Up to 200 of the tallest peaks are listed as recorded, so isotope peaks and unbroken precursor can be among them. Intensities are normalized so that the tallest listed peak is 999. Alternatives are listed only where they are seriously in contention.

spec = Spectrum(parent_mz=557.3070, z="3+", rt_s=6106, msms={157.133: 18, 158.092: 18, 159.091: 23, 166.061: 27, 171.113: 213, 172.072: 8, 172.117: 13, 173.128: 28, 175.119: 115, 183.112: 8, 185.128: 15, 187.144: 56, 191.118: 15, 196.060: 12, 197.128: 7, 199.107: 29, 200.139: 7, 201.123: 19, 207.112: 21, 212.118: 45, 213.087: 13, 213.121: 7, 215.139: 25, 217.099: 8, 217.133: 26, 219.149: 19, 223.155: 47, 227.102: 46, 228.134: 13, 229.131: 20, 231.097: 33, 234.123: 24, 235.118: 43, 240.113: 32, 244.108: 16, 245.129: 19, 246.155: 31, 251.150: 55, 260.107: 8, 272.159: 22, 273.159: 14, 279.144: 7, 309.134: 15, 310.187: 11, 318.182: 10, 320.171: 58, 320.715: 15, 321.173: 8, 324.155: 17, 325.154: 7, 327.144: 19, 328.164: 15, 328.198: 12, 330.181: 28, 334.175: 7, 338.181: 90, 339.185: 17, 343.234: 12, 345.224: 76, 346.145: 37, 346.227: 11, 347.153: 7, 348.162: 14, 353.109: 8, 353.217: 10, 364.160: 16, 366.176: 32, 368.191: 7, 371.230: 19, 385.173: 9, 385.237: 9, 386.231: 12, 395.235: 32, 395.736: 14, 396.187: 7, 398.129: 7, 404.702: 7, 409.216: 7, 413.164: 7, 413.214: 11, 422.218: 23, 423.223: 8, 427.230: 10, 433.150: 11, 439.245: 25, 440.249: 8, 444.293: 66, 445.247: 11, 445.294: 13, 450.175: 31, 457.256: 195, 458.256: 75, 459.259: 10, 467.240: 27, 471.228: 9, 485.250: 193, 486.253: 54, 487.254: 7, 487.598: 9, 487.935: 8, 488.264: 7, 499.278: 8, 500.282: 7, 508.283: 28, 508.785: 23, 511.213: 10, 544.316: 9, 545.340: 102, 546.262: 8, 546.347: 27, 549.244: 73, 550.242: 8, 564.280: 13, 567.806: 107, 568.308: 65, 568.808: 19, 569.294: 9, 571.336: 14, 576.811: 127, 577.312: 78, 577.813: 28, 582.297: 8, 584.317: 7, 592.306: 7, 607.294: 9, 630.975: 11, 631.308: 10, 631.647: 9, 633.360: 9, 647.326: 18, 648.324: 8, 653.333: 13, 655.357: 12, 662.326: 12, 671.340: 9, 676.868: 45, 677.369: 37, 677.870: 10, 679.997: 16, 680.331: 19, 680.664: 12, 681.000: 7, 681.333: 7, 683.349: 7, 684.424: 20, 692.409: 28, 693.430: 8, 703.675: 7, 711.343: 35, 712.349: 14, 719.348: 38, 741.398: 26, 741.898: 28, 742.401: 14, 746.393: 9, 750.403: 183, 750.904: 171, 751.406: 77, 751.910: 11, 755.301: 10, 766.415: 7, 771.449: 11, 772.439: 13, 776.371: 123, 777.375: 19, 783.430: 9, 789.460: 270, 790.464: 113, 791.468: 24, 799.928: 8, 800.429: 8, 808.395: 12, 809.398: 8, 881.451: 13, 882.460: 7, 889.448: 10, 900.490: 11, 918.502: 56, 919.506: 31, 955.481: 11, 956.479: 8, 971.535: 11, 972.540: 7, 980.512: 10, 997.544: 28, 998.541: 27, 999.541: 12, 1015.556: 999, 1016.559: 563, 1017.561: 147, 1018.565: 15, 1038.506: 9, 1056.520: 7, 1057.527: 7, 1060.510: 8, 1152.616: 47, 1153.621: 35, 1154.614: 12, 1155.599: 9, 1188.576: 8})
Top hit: AVFSIHPEPFTVVAR (prob. 0.99)
Modifications: none | Error: +0.2 ppm | Explained intensity: 72% | Bond coverage: 12 of 14 | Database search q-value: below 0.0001 | Organism: Ruegeria pomeroyi | Residues whose order the peaks leave open: A1-V2, S4-I5
Matched peaks:
  1015.556 y9
  1016.559 y9 isotope
  789.460 y7
  171.113 b2
  485.250 internal FSIH
  750.403 y13++
  750.904 y13++ isotope
  1017.561 y9 2nd isotope
  576.811 y10++
  175.119 y1
  790.464 y7 isotope
  567.806 y10-H2O++
  545.340 y5
  338.181 internal SIH
  577.312 y10++ isotope
  751.406 y13++ 2nd isotope
  345.224 y3
  444.293 y4
  568.308 y10-H2O++ isotope
  320.171 internal SIH-H2O
  918.502 y8
  251.150 internal IH
  486.253 internal FSIH isotope
  223.155 internal IH-CO
  1152.616 y10
  227.102 internal PE
  676.868 y12++
  235.118 internal HP
  677.369 y12++ isotope
  1153.621 y10 isotope
  395.235 y7++
  246.155 y2
  919.506 y8 isotope
  199.107 internal PE-CO
  173.128 internal SI-CO
  577.813 y10++ 2nd isotope
  741.898 y13-H2O++ isotope
  997.544 y9-H2O
  508.283 y9++
  692.409 y6
  998.541 y9-H2O isotope
  546.347 y5 isotope
  741.398 y13-H2O++
  217.133 internal PF-CO
  791.468 y7 2nd isotope
  508.785 y9++ isotope
  229.131 y2-NH3
  371.230 internal TVVA
  568.808 y10-H2O++ 2nd isotope
  201.123 internal SI
  245.129 internal PF
  158.092 y1-NH3
  324.155 internal PEP
  339.185 internal SIH isotope
  364.160 internal HPE
  1018.565 y9 3rd isotope
  395.736 y7++ isotope
  742.401 y13-H2O++ 2nd isotope
  445.294 y4 isotope
  172.117 b2 isotope
  772.439 y7-NH3
  881.451 b8
  328.198 y3-NH3
  999.541 y9-H2O 2nd isotope
  386.231 y7-H2O++
  655.357 b6
  900.490 y8-H2O
  346.227 y3 isotope
  445.247 internal PFTV
  771.449 y7-H2O
  751.910 y13++ 3rd isotope
  318.182 b3
  677.870 y12++ 2nd isotope
  544.316 internal PFTVV
  671.340 internal PEPFTV
  321.173 internal SIH-H2O isotope
  183.112 internal SI-H2O
  499.278 y9-H2O++
  334.175 internal VFS
  882.460 b8 isotope
  487.254 internal FSIH 2nd isotope

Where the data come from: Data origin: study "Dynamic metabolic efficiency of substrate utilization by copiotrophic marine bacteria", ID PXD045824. Organisms in this study: Alteromonas macleodii and Ruegeria pomeroyi DSS-3. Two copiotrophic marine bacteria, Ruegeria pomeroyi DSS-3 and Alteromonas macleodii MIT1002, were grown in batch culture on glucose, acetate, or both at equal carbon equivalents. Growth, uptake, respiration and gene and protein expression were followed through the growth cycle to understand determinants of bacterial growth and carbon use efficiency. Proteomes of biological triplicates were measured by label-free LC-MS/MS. Recorded for this sample: strain: DSS-3; material: cells; medium: acetate. Digest: trypsin. The peptides were measured on Orbitrap Fusion.